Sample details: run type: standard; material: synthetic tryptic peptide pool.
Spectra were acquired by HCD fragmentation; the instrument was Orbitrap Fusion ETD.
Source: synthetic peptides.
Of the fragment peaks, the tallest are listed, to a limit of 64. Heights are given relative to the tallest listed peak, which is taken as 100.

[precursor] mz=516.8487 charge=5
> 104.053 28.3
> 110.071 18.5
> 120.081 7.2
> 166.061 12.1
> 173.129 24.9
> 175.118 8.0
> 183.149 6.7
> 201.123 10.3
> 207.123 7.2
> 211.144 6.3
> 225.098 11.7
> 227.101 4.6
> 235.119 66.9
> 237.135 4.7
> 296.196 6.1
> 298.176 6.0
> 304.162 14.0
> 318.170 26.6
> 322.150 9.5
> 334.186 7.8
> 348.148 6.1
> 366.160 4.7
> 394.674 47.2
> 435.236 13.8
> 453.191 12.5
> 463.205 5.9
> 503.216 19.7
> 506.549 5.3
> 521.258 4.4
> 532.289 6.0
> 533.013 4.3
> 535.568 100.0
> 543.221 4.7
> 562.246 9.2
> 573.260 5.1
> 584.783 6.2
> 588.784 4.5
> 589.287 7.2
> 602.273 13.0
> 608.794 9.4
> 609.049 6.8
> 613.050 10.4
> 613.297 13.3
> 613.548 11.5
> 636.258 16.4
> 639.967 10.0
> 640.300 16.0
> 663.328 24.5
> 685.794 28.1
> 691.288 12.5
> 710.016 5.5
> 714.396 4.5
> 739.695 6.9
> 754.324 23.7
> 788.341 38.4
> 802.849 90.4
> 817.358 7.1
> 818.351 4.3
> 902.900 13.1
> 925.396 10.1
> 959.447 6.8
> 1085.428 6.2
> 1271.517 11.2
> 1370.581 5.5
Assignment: MPHSPLISIPHVWC[+57.0215]HPEEEER
Confidence in the match: 0.99
Calculated mass: 2579.2049 Da
Mass error: +0.8 ppm
Share of listed intensity explained: 85%
Bonds covered: 16 of 20
Marked peaks:
175.118 y(1)
304.162 y(2)
562.246 y(4)
691.288 y(5)
788.341 y(6)
394.674 y(6)++
925.396 y(7)
463.205 y(7)++
1085.428 y(8)
543.221 y(8)++
1271.517 y(9)
636.258 y(9)++
1370.581 y(10)
685.794 y(10)++
754.324 y(11)++
503.216 y(11)+++
802.849 y(12)++
535.568 y(12)+++
573.260 y(13)+++
902.900 y(14)++
602.273 y(14)+++
959.447 y(15)++
639.967 y(15)+++
710.016 y(17)+++
366.160 b(3)
453.191 b(4)
227.101 b(4)++
663.328 b(6)
348.148 b(3)-H2O
173.129 int. IS-CO
183.149 int. PL-CO
201.123 int. IS
207.123 int. PH-CO
211.144 int. PL
225.098 int. HS
235.119 int. PH
237.135 int. HV
298.176 int. SPL
322.150 int. PHS
334.186 int. PHV
435.236 int. HSPL
532.289 int. PHSPL
817.358 int. PHVWC[+57.0215]H
104.053 imm. M
110.071 imm. H
640.300 y(15)+++ M+1
818.351 int. PHVWC[+57.0215]H M+1